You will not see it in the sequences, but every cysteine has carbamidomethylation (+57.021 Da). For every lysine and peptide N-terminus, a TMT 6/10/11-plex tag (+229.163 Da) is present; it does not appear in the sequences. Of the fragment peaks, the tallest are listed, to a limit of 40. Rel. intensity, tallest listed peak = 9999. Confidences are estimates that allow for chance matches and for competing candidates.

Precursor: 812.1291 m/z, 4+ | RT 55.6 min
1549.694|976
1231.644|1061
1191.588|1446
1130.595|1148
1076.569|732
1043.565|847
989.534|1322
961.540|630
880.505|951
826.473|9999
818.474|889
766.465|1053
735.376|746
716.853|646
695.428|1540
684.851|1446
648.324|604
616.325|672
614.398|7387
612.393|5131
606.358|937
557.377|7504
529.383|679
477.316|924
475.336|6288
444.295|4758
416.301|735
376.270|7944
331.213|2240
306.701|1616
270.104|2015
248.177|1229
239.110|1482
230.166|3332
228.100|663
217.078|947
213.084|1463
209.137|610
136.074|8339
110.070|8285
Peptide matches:
#1 TLLGPDYSDENDYTHTSYNAM(+15.99)HVK [0.99]
Elemental formula: C136[13C]8H215N33[15N]2O48S; Calculated monoisotopic mass: 3244.5389 Da; Error: -15.9 ppm; Cleavages seen: 14 of 23; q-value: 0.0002; Organism: Mus musculus; Neutral mass: 3244.487 Da
Ions assigned:
- 376.270: y1
- 475.336: y2
- 612.393: y3
- 306.701: y3++
- 648.324: y9++
- 716.853: y10++
- 331.213: b1
- 444.295: b2
- 557.377: b3
- 614.398: b4
- 826.473: b6
- 989.534: b7
- 1076.569: b8
- 1191.588: b9
- 1549.694: b12
- 695.428: y4-CH4SO
- 766.465: y5-CH4SO
- 880.505: y6-CH4SO
- 1043.565: y7-CH4SO
- 1130.595: y8-CH4SO
- 1231.644: y9-CH4SO
- 616.325: y9-CH4SO++
- 684.851: y10-CH4SO++
- 416.301: a2
- 529.383: a3
- 961.540: a7
- 213.084: int PD
- 239.110: int TH
- 270.104: int GPD
- 110.070: imm(H)
- 136.074: imm(Y)
- 230.166: whole tag

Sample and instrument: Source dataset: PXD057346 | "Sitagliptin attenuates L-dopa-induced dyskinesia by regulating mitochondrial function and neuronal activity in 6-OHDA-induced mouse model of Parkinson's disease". Species sampled: Mus musculus. Experimental condition: run type: fraction series; material: striatum; mixed conditions: vehicle + L-dopa and sitagliptin + L-dopa; fraction: fraction 07. Digestion protease: trypsin. Instrument used: Orbitrap Exploris 240. Fragmentation used: HCD.